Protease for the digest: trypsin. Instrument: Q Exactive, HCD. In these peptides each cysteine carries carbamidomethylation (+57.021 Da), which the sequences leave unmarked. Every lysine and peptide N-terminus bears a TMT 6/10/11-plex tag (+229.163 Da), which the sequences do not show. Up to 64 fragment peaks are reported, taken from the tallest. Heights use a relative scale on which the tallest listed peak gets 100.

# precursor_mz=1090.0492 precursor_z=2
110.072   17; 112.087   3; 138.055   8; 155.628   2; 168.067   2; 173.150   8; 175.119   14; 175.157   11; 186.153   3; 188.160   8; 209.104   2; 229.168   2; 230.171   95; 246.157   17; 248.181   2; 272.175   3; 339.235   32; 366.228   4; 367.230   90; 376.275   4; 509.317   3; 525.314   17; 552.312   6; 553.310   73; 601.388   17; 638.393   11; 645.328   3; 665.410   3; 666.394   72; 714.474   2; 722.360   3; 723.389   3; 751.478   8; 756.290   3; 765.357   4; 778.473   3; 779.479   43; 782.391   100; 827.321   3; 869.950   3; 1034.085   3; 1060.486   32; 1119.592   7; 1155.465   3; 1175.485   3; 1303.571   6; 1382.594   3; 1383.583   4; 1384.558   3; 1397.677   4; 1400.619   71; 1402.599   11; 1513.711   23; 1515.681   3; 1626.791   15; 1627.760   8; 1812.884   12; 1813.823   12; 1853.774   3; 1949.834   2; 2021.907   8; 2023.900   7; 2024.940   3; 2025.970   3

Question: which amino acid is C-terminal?
Arginine, written R.

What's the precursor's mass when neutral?
From (m/z − 1.00728) × 2 we get 2178.084 Da.

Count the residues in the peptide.
It has 16 residues.

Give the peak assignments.
175.119  y1
246.157  y2
645.328  y6
782.391  y7
1060.486  y9
1303.571  y11
1400.619  y12
1513.711  y13
1626.791  y14
1812.884  y15
367.230  b1
553.310  b2
666.394  b3
779.479  b4
765.357  y7-NH3
1382.594  y12-H2O
1383.583  y12-NH3
339.235  a1
525.314  a2
638.393  a3
751.478  a4
209.104  internal HA
110.072  imm(H)
112.087  imm(R-NH3)
230.171  intact tag

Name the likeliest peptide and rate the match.
HWILPQDYDHAQAEAR, probability 0.99

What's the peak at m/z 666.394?
m/z: 666.394 | Ion: b3 | Description: the first 3 residues (HWI), charge 1+